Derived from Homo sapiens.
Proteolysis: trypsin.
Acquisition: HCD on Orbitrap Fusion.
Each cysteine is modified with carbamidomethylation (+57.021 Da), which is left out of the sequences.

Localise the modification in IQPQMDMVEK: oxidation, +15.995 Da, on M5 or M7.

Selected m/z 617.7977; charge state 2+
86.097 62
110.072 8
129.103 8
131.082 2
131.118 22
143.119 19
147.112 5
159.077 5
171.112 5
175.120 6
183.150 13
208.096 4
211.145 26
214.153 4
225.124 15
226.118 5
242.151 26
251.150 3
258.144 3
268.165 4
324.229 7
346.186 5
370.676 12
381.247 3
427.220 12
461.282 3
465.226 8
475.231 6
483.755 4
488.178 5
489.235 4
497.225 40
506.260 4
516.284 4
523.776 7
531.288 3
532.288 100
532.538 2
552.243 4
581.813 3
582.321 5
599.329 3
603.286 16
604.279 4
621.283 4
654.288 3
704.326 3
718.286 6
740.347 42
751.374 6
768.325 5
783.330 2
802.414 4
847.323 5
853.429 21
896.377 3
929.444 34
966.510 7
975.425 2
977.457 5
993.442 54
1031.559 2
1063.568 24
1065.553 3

The peptide is IQPQM(+15.99)DMVEK; the site is M5. Fits M5, not M7: y4 at 506.260 and y5 at 621.283.

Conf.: 99%
Matched peaks: 86.097 [L/I immonium], 129.103 [y1-18], 147.112 [y1], 214.153 [a2], 225.124 [b2-17], 242.151 [b2], 258.144 [y2-18], 465.226 [y8-64^2], 488.178 [int(PQM(+15.99)D)], 489.235 [y4-17], 497.225 [y8^2], 506.260 [y4], 552.243 [y9-18^2], 603.286 [y5-18], 621.283 [y5], 704.326 [y6-64], 718.286 [int(PQM(+15.99)DMV)], 768.325 [y6], 896.377 [y7], 975.425 [y8-18], 993.442 [y8]
Likely interfering peptide: AVPLIHQEGNR (2+), giving 171.112 [b2], 175.120 [y1], 268.165 [b3], 381.247 [b4], 853.429 [y7], 966.510 [y8], 1063.568 [y9]